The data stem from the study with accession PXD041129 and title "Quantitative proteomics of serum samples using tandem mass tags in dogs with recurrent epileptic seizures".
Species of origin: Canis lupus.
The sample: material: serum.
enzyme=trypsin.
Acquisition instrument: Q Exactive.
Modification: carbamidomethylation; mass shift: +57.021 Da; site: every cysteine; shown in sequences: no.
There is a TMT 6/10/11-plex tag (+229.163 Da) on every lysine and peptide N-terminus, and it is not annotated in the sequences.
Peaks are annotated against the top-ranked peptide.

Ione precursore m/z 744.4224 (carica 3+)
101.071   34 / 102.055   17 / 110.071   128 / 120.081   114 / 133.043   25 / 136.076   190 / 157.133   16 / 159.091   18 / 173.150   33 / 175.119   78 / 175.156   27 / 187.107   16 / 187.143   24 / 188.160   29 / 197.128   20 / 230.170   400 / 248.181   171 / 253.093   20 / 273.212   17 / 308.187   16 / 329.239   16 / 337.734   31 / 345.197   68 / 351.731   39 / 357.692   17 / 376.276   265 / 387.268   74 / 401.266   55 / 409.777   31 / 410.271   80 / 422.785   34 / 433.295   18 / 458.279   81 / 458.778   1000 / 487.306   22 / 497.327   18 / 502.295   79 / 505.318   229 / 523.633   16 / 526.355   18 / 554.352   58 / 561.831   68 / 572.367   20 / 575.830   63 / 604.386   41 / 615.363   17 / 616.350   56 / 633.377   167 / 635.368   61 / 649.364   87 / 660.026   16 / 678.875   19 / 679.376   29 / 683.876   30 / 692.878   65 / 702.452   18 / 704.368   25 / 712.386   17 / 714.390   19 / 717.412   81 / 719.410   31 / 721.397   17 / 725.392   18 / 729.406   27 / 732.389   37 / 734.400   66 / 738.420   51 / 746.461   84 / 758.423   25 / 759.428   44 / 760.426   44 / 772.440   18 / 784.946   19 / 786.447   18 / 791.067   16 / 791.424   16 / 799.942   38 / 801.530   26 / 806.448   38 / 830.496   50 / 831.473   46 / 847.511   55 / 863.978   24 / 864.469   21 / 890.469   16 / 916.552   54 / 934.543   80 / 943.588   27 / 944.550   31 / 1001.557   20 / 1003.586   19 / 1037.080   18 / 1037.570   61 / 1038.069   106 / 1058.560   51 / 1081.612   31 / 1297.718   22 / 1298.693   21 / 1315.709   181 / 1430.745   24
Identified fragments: immonium Q (101.071) | immonium E (102.055) | immonium F (120.081) | whole tag (230.170) | y3-H2O++ (308.187) | b1 (345.197) | b2++ (351.731) | y1 (376.276) | b3++ (401.266) | b4++ (458.778) | y2-H2O (487.306) | b5++ (502.295) | y2 (505.318) | b6++ (575.830) | y3-H2O (615.363) | y3-NH3 (616.350) | y3 (633.377) | b7++ (649.364) | b8-H2O++ (683.876) | b8++ (692.878) | b2 (702.452) | b9-H2O++ (734.400) | precursor-H2O+++ (738.420) | y4 (746.461) | b10-NH3++ (791.424) | b10++ (799.942) | b3 (801.530) | y5 (847.511) | b11++ (863.978) | b4 (916.552) | y6 (934.543) | b5 (1003.586) | y7 (1081.612) | b7 (1297.718) | y9-NH3 (1298.693) | y9 (1315.709) | y10 (1430.745)
Candidates:
- DKVN[+0.9840]SFFSTLQEK (confidence 0.99)
Formula: C93[13C]12H166N19[15N]3O30
Mass error: -0.0 ppm
Explained intensity: 59%
Bond coverage: 12 of 12
Species: Canis lupus
Observed mass: 2230.245 Da
Order not shown by the fragments: none